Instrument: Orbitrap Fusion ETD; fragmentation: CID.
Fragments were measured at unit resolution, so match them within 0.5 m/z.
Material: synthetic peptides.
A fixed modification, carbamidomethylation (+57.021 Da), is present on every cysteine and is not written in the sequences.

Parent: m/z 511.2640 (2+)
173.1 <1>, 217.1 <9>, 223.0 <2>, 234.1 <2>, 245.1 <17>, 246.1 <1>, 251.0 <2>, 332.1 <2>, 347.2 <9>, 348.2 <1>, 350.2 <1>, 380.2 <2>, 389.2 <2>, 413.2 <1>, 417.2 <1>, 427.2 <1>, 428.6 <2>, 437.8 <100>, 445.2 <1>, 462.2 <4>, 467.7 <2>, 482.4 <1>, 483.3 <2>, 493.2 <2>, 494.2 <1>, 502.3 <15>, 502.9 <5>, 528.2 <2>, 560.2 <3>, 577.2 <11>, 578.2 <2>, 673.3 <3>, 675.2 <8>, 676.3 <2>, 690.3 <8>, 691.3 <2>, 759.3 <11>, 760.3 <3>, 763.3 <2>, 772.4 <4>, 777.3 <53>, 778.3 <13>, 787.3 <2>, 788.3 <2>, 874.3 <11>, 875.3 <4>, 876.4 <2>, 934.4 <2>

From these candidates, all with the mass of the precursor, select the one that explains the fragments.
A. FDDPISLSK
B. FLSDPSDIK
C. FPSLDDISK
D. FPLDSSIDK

C (FPSLDDISK). b and y ions that find a matching peak: 9 for A, 6 for B, 15 for C and 9 for D.

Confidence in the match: firm
What each peak is: 217.1 = a2 or y2-NH3, 234.1 = y2, 245.1 = b2, 332.1 = b3, 347.2 = y3, 437.8 = y8++, 462.2 = y4, 502.3 = p-H2O++, 577.2 = y5, 578.2 = y5 isotope, 673.3 = y6-NH3, 675.2 = b6, 676.3 = b6 isotope, 690.3 = y6, 691.3 = y6 isotope, 759.3 = y7-H2O, 777.3 = y7, 778.3 = y7 isotope, 874.3 = y8, 875.3 = b8, 876.4 = b8 isotope